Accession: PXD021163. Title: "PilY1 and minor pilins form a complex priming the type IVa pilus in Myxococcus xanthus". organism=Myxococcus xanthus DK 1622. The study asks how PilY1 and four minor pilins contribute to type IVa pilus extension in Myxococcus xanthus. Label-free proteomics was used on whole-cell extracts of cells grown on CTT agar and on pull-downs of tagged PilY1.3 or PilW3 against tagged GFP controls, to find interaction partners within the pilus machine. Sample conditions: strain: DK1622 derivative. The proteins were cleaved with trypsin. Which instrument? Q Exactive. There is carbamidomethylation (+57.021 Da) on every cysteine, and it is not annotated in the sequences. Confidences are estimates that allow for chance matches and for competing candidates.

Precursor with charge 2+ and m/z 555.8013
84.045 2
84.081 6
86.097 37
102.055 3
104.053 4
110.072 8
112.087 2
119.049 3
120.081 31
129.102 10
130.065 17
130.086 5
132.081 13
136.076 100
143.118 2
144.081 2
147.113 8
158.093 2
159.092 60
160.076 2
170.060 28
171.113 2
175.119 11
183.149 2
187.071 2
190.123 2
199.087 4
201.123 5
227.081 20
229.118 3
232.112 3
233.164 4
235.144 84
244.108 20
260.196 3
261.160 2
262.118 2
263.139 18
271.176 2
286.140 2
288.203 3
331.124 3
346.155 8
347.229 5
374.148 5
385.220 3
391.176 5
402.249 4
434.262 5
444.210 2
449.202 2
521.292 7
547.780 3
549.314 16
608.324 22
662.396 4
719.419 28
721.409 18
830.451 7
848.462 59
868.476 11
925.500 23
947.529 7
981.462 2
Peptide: YVEGIFNLR, probability 99%
Modified residues: none
Chemical formula: C52H79N13O14
Precursor error: +1.0 ppm
Intensity explained: 57%
Cleavages seen: 8 of 8
Organism: Myxococcus xanthus
Peak assignments: imm. E-H2O at 84.045; imm. L/I at 86.097; imm. E at 102.055; imm. R-NH3 at 112.087; imm. F at 120.081; imm. Y at 136.076; int(GI-CO) at 143.118; y1-NH3 at 158.093; int(GI) at 171.113; y1 at 175.119; int(EG) at 187.071; int(VE-CO) at 201.123; int(VE) at 229.118; int(IF-CO) at 233.164; a2 at 235.144; int(IF) at 261.160; int(FN) at 262.118; b2 at 263.139; y2-NH3 at 271.176; int(VEG) at 286.140; y2 at 288.203; y3-NH3 at 385.220; y3 at 402.249; b4 at 449.202; y4 at 549.314; y5 at 662.396; y6 at 719.419; y7-H2O at 830.451; y7 at 848.462; y8 at 947.529